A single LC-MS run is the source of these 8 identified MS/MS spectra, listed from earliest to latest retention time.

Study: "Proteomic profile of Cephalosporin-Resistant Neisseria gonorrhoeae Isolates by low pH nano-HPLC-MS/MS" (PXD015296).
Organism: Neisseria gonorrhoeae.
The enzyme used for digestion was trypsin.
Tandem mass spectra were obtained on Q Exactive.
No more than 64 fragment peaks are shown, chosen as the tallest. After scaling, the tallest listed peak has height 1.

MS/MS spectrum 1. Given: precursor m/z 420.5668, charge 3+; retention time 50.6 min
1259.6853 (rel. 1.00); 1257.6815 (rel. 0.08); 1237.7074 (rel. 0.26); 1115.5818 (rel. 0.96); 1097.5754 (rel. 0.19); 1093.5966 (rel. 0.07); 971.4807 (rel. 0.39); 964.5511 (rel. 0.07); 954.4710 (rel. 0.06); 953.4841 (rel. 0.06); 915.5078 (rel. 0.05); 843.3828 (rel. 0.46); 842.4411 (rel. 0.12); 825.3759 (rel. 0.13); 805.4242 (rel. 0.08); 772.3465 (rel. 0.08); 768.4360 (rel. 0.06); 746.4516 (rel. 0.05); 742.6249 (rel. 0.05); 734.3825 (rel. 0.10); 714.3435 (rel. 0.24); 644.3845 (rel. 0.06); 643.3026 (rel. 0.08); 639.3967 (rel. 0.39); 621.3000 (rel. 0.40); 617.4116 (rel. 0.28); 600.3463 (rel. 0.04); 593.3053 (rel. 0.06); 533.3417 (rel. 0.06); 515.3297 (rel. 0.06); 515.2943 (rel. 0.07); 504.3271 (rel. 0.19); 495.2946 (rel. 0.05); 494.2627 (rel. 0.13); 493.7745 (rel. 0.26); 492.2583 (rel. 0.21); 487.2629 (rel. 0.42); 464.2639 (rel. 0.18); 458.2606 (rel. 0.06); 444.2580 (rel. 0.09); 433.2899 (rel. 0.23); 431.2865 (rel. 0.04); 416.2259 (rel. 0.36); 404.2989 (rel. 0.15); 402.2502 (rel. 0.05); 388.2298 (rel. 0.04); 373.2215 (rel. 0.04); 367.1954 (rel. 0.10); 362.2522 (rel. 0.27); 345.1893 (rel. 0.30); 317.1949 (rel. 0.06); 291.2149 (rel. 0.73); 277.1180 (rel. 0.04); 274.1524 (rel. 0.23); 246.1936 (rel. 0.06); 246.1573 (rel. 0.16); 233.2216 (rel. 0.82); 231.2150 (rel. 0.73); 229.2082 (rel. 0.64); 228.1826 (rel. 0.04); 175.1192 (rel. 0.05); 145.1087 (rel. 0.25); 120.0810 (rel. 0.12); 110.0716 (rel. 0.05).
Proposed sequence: [iTRAQ4plex]-EAFELAAAK[iTRAQ4plex] plus a sodium ion in place of a proton (+21.982 Da), site not determined (prob. 0.90)
Protein: Large ribosomal subunit protein uL16 (rplP, Q5F5T4)
Assigned peaks:
ion	m/z
imm(F)	120.0810
tag ion	145.1087
a1	246.1573
b1	274.1524
y1	291.2149
a2	317.1949
b2	345.1893
y2	362.2522
y3	433.2899
y7++	458.2606
a3	464.2639
b3	492.2583
y8++	493.7745
y4	504.3271
y5	617.4116
y6	768.4360
y7	915.5078
prec	1259.6853

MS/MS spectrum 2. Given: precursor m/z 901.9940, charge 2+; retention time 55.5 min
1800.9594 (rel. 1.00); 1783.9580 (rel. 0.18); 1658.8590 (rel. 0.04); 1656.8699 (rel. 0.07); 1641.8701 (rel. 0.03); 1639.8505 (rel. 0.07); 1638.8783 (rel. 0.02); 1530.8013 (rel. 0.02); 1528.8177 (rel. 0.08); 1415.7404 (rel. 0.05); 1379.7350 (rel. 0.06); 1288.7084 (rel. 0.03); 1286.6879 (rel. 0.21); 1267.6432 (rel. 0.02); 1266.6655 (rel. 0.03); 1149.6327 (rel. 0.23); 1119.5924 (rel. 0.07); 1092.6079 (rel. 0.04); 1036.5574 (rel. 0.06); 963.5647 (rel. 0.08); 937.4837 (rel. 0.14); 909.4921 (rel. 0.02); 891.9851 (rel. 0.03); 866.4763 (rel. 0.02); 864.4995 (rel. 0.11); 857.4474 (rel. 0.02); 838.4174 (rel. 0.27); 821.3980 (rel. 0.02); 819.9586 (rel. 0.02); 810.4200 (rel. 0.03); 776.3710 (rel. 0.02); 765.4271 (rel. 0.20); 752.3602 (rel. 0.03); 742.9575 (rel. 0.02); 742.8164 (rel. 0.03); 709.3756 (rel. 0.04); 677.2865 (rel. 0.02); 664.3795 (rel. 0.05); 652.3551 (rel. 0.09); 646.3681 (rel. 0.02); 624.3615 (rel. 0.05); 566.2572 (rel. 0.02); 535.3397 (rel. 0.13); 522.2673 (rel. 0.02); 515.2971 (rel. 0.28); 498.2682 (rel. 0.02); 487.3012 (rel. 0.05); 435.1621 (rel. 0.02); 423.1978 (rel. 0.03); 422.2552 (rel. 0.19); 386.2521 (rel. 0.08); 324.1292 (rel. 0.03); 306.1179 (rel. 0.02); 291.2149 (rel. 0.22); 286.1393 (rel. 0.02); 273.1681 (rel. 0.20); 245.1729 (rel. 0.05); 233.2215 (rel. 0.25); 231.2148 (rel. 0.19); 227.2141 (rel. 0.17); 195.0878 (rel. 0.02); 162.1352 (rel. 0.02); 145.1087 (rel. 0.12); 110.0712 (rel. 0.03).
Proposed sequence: [iTRAQ4plex]-QLEHGEVVTELMK[iTRAQ4plex] isolated at M+2 (prob. 0.99)
Formula: C73[13C]6H133N19[15N]2O24S | Calculated monoisotopic mass: 1799.9695 Da | Protein: ATP synthase subunit alpha (atpA, Q5F4Z2)
Assigned peaks:
ion	m/z
imm(H)	110.0712
tag ion	145.1087
internal HG	195.0878
a1	245.1729
b1	273.1681
internal GEV	286.1393
y1	291.2149
internal EHG-H2O	306.1179
internal EHG	324.1292
b2	386.2521
y2	422.2552
internal HGEV	423.1978
a3	487.3012
b3-NH3	498.2682
b3	515.2971
y3	535.3397
a4	624.3615
y4-H2O	646.3681
b4	652.3551
y4	664.3795
b5	709.3756
y5	765.4271
a6	810.4200
b6-NH3	821.3980
b6	838.4174
y6	864.4995
prec-H2O++	891.9851
a7	909.4921
b7	937.4837
y7	963.5647
b8	1036.5574
y8	1092.6079
b9-H2O	1119.5924
y9	1149.6327
y10	1286.6879
b11	1379.7350
y11	1415.7404
y12	1528.8177

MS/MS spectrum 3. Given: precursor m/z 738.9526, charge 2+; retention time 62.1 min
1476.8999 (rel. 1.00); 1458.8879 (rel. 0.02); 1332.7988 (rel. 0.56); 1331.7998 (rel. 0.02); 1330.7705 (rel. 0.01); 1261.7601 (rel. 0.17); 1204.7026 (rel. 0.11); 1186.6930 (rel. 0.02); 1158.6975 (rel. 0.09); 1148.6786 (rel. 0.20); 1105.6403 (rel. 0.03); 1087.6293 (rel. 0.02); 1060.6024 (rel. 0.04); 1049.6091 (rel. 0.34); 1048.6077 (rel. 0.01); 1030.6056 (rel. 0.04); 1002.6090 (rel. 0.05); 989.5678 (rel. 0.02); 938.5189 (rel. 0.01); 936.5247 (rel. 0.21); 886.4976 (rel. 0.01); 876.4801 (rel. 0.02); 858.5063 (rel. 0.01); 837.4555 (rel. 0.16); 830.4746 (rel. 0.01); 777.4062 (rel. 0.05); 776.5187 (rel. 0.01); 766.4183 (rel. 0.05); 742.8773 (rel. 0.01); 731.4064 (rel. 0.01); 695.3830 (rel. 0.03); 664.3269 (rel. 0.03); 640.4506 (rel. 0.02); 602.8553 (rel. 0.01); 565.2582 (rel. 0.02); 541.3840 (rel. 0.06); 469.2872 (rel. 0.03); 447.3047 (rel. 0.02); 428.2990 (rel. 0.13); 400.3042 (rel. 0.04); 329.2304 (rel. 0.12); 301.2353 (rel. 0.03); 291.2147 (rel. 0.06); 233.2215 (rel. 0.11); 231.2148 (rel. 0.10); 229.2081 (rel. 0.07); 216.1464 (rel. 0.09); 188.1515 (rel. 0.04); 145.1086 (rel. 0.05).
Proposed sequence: [iTRAQ4plex]-ALVLVAAPEGVK[iTRAQ4plex], carrying a sodium ion in place of a proton (+21.982 Da) at an undetermined site (prob. 0.90)
Protein: Uracil phosphoribosyltransferase (upp, Q5F9P0)
Assigned peaks:
ion	m/z
tag ion	145.1086
a1	188.1515
b1	216.1464
y1	291.2147
a2	301.2353
b2	329.2304
a3	400.3042
b3	428.2990
y3	447.3047
b4	541.3840
b5	640.4506
y5	695.3830
y6	766.4183
y7	837.4555
y8	936.5247
a9	1002.6090
b9	1030.6056
y9	1049.6091
b10	1087.6293
y10	1148.6786
a11	1158.6975
b11	1186.6930
y11	1261.7601
prec	1476.8999

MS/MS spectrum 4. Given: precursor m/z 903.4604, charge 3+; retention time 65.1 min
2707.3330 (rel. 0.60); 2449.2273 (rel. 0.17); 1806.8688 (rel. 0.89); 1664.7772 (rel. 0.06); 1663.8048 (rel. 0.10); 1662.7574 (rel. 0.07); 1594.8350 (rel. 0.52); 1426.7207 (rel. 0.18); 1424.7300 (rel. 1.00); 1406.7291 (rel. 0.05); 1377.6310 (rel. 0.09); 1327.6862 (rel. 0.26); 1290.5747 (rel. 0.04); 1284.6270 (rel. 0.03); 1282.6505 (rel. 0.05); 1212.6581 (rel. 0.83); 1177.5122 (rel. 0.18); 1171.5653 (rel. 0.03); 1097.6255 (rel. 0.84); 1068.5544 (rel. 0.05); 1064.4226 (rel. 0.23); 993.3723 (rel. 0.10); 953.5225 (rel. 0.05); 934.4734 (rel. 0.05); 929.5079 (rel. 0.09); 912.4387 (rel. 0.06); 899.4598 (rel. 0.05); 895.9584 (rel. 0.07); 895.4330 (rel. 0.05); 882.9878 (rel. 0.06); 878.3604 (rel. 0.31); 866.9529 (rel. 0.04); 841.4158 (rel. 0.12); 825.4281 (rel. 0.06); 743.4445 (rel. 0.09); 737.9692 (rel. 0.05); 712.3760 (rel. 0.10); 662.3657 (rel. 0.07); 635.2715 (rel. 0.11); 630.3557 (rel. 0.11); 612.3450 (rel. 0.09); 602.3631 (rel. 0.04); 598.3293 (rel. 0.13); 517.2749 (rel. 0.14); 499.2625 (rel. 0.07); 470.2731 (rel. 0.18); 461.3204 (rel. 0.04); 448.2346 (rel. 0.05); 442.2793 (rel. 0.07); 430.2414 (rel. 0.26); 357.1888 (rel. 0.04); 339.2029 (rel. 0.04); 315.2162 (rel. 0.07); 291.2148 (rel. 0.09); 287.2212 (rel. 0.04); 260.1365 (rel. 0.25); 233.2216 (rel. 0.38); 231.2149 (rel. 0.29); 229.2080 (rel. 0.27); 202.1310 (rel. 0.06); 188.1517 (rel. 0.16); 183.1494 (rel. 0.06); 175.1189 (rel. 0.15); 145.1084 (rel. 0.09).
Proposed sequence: [iTRAQ4plex]-DPIQNEASNGLPN[Deamidated]DK[iTRAQ4plex]YTIAMAR isolated at M+1 (prob. 0.90)
Formula: C110[13C]6H187N31[15N]2O39S | Calculated monoisotopic mass: 2706.3527 Da
Assigned peaks:
ion	m/z
tag ion	145.1084
y1	175.1189
b1	260.1365
internal PIQ	339.2029
b2	357.1888
a3	442.2793
y4	448.2346
b3	470.2731
b4	598.3293
y6	662.3657
b5	712.3760
y7	825.4281
b6	841.4158
b7-NH3	895.4330
y8	1097.6255
y9	1212.6581
y10	1327.6862
y11-H2O	1406.7291
y11	1424.7300
y13	1594.8350

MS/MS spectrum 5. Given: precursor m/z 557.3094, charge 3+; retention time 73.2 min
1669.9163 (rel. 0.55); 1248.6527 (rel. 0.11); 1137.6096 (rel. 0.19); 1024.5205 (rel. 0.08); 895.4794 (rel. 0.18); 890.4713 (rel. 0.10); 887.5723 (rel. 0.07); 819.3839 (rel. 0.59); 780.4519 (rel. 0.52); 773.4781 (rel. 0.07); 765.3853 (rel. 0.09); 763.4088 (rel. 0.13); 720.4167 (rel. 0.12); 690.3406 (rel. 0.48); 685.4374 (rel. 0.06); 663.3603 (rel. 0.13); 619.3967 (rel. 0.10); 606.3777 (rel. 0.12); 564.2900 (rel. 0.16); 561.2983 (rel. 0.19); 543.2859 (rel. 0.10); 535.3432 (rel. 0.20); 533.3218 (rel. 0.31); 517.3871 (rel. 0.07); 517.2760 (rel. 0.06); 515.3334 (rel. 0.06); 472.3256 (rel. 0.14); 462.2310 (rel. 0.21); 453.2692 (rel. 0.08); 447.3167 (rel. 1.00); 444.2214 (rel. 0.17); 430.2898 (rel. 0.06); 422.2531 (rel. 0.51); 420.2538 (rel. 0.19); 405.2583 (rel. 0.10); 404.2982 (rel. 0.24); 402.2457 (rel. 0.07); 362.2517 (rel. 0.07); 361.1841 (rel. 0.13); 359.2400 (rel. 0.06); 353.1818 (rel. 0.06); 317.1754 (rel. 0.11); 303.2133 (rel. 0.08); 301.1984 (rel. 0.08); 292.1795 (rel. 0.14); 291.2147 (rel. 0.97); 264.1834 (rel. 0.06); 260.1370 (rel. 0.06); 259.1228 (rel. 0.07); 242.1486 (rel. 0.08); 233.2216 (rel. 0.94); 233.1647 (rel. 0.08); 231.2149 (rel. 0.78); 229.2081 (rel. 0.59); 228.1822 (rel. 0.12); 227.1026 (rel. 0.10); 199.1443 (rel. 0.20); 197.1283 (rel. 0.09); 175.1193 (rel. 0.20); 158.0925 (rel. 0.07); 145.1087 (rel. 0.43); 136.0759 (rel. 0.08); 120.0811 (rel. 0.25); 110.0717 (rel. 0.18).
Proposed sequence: [iTRAQ4plex]-FLQLEN[Deamidated]AFDK[iTRAQ4plex]R (prob. 0.99)
Formula: C71[13C]6H120N18[15N]2O21 | Calculated monoisotopic mass: 1668.9079 Da | Protein: DNA-directed RNA polymerase subunit beta (rpoB, Q5F5R5)
Assigned peaks:
ion	m/z
imm(F)	120.0811
tag ion	145.1087
y1-NH3	158.0925
y1	175.1193
a1	264.1834
b1	292.1795
b2	405.2583
y2-NH3	430.2898
y2	447.3167
b3	533.3218
y5	780.4519
b6	890.4713
y6	895.4794
y7	1024.5205
y8	1137.6096
prec	1669.9163

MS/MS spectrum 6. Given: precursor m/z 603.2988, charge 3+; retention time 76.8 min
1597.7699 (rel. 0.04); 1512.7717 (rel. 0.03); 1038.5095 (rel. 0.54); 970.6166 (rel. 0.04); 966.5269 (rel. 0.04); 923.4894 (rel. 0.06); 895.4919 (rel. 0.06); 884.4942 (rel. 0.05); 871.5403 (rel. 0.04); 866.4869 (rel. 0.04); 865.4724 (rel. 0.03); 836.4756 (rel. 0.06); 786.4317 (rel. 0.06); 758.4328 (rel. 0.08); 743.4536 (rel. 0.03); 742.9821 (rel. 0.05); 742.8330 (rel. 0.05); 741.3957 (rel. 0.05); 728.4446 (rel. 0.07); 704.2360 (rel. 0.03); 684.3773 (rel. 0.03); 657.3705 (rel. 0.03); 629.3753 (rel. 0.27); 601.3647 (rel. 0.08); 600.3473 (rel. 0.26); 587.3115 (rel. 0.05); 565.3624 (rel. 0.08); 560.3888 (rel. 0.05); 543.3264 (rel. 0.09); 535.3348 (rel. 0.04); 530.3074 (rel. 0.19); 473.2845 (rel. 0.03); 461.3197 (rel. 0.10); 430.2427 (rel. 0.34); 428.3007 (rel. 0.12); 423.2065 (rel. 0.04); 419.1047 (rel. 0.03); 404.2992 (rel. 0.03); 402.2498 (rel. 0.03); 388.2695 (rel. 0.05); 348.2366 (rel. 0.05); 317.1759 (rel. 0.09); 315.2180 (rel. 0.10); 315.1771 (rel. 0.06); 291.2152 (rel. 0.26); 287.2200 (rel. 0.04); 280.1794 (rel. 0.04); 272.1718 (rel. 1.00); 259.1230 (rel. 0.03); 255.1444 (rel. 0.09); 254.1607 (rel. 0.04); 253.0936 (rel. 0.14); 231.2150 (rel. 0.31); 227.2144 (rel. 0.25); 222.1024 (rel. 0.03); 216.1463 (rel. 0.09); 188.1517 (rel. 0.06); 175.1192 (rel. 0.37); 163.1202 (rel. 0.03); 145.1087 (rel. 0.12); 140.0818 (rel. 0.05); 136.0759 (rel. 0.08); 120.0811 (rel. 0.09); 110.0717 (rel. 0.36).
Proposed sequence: [iTRAQ4plex]-AVDLGWHDYFADPR isolated at M+2 (prob. 0.99)
Formula: C81[13C]3H116N21[15N]O23 | Calculated monoisotopic mass: 1804.8655 Da
Assigned peaks:
ion	m/z
imm(H)	110.0717
imm(F)	120.0811
imm(Y)	136.0759
tag ion	145.1087
y1	175.1192
a1	188.1517
b1	216.1463
internal HD	253.0936
y2-H2O	254.1607
y2-NH3	255.1444
y2	272.1718
a2	287.2200
b2	315.2180
a3	402.2498
b3	430.2427
b4	543.3264
b5	600.3473
a6	758.4328
b6	786.4317
a7	895.4919
b7	923.4894
b8	1038.5095

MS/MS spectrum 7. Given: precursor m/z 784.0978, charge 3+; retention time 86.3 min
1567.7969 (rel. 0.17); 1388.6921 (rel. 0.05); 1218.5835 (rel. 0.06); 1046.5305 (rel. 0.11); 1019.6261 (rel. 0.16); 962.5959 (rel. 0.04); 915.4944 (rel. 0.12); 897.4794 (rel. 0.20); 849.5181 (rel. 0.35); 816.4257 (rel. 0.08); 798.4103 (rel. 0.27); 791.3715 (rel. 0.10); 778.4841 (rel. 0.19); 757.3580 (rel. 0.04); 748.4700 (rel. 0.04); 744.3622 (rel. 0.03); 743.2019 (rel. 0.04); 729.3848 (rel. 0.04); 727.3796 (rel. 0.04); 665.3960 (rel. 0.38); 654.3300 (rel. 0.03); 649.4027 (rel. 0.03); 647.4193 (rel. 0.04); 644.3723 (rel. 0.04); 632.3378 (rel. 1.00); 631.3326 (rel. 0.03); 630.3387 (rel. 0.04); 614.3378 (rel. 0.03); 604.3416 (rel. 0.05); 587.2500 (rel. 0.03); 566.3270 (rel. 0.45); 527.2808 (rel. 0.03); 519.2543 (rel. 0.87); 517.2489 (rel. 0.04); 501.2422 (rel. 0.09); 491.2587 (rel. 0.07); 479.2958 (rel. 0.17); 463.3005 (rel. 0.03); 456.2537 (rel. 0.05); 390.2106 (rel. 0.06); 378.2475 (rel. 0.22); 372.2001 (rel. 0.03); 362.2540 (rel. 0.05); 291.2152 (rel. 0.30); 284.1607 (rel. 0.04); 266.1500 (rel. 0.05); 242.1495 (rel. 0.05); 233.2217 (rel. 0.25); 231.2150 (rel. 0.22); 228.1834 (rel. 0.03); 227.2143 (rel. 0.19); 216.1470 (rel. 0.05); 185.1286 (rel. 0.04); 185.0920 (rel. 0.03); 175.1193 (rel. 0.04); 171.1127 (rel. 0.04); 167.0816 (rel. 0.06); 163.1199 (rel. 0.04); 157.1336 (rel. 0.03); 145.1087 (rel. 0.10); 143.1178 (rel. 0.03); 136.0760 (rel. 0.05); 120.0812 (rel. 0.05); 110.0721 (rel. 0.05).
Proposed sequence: [iTRAQ4plex]-ASSEIPSVMN[Deamidated]GLGIAIVSTSK[iTRAQ4plex] (prob. 0.95)
Formula: C96[13C]6H176N24[15N]2O34S | Calculated monoisotopic mass: 2349.2705 Da | Protein: Small ribosomal subunit protein uS8 (rpsH, Q5F5U1)
Assigned peaks:
ion	m/z
internal GL-CO	143.1178
tag ion	145.1087
internal IA-CO	157.1336
internal PS-H2O	167.0816
internal GL	171.1127
internal PS	185.0920
internal IA	185.1286
b1	216.1470
internal GIA	242.1495
internal PSV-H2O	266.1500
internal PSV	284.1607
y1	291.2152
b3-H2O	372.2001
y2	378.2475
b3	390.2106
y3	479.2958
a4	491.2587
b4-H2O	501.2422
b4	519.2543
y4	566.3270
internal PSVMN[Deamidated]G	587.2500
a5	604.3416
b5	632.3378
y12-NH3++	644.3723
y5	665.3960
b6	729.3848
y6	778.4841
b7-H2O	798.4103
b7	816.4257
y7	849.5181
b8-H2O	897.4794
b8	915.4944
y8	962.5959
y9	1019.6261
b9	1046.5305
b11	1218.5835
b13	1388.6921

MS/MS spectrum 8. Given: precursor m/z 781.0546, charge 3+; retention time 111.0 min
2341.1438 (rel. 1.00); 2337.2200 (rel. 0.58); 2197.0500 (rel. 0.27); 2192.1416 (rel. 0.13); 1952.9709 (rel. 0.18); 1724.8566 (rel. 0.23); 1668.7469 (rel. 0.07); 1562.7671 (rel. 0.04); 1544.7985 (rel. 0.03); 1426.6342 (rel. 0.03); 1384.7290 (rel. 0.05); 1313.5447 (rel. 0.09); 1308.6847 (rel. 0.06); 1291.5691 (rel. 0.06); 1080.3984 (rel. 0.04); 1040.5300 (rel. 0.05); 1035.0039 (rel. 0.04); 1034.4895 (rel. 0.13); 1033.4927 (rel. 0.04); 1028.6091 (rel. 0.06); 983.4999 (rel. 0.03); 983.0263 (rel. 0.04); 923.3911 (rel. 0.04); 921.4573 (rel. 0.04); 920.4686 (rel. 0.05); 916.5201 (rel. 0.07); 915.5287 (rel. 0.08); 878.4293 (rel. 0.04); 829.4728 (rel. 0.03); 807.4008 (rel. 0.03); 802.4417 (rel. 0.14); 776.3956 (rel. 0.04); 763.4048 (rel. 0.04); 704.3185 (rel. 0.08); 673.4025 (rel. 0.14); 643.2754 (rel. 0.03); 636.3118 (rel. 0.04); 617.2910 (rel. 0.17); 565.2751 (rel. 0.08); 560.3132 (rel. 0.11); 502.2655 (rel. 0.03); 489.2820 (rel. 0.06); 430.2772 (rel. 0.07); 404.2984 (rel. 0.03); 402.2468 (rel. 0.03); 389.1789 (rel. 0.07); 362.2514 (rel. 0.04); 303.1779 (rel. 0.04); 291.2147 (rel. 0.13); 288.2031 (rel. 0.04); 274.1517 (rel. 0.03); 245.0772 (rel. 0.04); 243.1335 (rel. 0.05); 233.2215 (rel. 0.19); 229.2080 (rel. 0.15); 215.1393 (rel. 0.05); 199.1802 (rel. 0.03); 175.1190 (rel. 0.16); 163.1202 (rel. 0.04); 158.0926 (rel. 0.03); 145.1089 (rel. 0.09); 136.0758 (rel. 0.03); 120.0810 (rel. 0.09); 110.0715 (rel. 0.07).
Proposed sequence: [iTRAQ4plex]-EDLDSLTDEEIIELASNLR + a sodium ion in place of a proton (+21.982 Da) (site open) (prob. 0.90)
Protein: DNA-directed RNA polymerase subunit beta (rpoB, Q5F5R5)
Assigned peaks:
ion	m/z
tag ion	145.1089
y1-NH3	158.0926
y1	175.1190
b1	274.1517
y2	288.2031
b2	389.1789
y3	402.2468
y4	489.2820
b3	502.2655
y5	560.3132
b4	617.2910
y6	673.4025
b5	704.3185
y7	802.4417
y8	915.5287
y16++	920.4686
y9	1028.6091
b8	1033.4927
y18++	1034.4895
y11	1308.6847
b10	1313.5447
b11	1426.6342
b13	1668.7469
y15	1724.8566
y17	1952.9709
prec	2341.1438